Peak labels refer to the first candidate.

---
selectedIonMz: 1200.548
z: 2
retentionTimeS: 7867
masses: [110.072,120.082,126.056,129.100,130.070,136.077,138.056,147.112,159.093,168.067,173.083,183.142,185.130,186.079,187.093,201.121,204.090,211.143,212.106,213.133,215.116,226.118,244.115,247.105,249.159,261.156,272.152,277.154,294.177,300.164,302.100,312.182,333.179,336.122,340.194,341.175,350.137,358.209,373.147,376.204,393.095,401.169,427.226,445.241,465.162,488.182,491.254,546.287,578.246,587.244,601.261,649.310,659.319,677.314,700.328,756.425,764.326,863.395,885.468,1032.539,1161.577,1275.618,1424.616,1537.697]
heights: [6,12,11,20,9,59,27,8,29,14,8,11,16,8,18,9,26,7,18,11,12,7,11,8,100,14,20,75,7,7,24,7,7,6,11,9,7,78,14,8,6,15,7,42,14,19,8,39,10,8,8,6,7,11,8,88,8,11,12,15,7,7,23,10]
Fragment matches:
147.11: y1
261.16: y2
358.21: y3
445.24: y4
546.29: y5
756.43: y7
885.47: y8
1032.54: y9
1161.58: y10
1275.62: y11
1424.62: y12
1537.70: y13
277.15: b2
491.25: b4
677.31: b6
863.40: b7
427.23: y4-H2O
249.16: a2
211.14: int PI
302.10: int DGE
401.17: int VDGE
120.08: immonium F
136.08: immonium Y
159.09: immonium W
Assignment: YIVDGEWIC(+45.99)NEFEPITSPNK
Estimated probability: 99%
Modified residues: methylthio (MMTS) blocking on C9 | Formula: C108H158N24O34S2 | Share of listed intensity explained: 61% | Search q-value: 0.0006 | Order not fixed by the main ion series: Y1-I2, V3-D4, G5-E6, P14-I15

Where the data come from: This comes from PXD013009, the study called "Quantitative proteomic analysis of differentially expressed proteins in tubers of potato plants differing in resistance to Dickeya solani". Source organism: Solanum tuberosum. Recorded for this sample: material: tuber tissue. The protease here was trypsin. Spectra from Q Exactive.